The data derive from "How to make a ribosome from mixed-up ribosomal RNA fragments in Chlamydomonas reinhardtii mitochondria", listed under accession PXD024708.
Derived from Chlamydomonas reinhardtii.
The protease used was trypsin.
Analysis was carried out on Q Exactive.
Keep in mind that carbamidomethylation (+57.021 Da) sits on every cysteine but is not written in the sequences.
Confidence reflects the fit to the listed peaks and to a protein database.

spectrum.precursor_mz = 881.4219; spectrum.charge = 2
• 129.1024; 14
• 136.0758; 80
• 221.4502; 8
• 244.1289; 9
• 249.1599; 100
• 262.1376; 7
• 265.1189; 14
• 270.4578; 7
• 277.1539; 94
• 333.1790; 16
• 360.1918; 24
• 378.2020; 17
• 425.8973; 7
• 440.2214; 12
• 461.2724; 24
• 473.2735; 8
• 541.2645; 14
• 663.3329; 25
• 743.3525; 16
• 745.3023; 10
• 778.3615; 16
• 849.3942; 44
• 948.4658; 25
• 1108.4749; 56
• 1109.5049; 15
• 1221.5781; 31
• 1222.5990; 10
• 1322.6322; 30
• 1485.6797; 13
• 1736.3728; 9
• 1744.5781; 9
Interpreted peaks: y2 at 262.1376, y3 at 333.1790, y4 at 461.2724, y6 at 663.3329, y7 at 778.3615, y8 at 849.3942, y9 at 948.4658, y10 at 1108.4749, y11 at 1221.5781, y12 at 1322.6322, y13 at 1485.6797, y13(2+) at 743.3525, b2 at 277.1539, b3 at 440.2214, b4 at 541.2645, y1-H2O at 129.1024, y2-H2O at 244.1289, a2 at 249.1599, internal YT at 265.1189, internal LYT-H2O at 360.1918, internal LYT at 378.2020, immonium Y at 136.0758
Proposed sequence: YLYTLCVADSDKADK (high)
Modified residues: only the fixed ones; Molecular formula: C77H120N18O27S; Calculated monoisotopic mass: 1760.8291 Da; Intensity explained: 89%; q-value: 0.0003; Protein: 60S ribosomal protein L38 (CHLRE_07g325746v5, Q8GUQ9); Observed mass: 1760.829 Da; Stretches of unproven order: Y1-L2, S10-D11, D14-K15